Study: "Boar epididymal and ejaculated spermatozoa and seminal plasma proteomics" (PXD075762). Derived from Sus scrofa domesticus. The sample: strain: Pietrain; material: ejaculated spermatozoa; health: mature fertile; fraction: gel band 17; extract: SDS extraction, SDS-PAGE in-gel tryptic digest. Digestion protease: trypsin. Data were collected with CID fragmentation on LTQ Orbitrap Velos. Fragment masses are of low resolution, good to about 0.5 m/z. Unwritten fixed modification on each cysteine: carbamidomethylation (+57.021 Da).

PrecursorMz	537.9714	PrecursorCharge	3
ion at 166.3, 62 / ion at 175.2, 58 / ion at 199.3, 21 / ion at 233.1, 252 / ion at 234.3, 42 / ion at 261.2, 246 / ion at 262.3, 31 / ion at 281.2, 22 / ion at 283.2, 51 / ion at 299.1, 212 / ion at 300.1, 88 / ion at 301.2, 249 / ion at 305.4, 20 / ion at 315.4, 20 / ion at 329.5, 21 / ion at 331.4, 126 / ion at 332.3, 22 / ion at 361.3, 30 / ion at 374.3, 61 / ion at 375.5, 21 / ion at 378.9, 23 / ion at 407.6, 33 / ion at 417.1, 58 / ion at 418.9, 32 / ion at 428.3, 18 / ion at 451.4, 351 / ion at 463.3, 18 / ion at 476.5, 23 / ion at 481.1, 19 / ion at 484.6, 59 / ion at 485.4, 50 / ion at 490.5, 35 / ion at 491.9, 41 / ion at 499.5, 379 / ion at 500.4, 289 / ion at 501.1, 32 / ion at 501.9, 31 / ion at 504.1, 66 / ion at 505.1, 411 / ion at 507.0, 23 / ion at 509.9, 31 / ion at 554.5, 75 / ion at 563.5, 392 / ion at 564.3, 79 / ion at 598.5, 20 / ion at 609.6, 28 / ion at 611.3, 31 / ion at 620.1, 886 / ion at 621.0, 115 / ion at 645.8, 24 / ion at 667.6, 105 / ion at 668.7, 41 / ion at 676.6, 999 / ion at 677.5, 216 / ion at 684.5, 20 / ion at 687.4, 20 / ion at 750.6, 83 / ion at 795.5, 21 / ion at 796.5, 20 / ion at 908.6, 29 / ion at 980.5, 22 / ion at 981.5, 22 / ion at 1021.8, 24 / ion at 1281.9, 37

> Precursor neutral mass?
1610.892 Da. Working: subtract the proton mass 1.00728 from the m/z, then multiply by 3.

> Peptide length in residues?
Residues: 13.

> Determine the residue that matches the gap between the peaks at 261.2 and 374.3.
Here the gap is 113.1, a match for leucine or isoleucine (L/I) with its residue mass of 113.1.

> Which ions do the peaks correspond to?
y1 +R 175.2, y2 +R 331.4, y2 2+ 166.3, y4 2+ +YD 305.4, y5 2+ +F 378.9, y7 3+ +SG 301.2, y8 2+ +P 499.5, y9 2+ +K 563.5, y10 2+ +I 620.1, y11 2+ +I 676.6, b2 +LF 261.2, b3 +I 374.3, b11 1281.9, y11-H2O 2+ 667.6, b5-NH3 598.5, a2 233.1, b3 isotope 375.5

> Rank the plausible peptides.
LFIIKPSGFYDRR 99%

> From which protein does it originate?
NADH dehydrogenase [ubiquinone] 1 beta subcomplex subunit 5, mitochondrial (NDUFB5, A0A8D0U647), residues 54 to 66.

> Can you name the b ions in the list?
b2, b3 and b11.

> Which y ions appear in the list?
y1, y2, y4, y5, y7, y8, y9, y10 and y11.

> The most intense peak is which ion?
That peak, m/z 676.6, is y11 2+: the last 11 residues (IIKPSGFYDRR), charge 2+.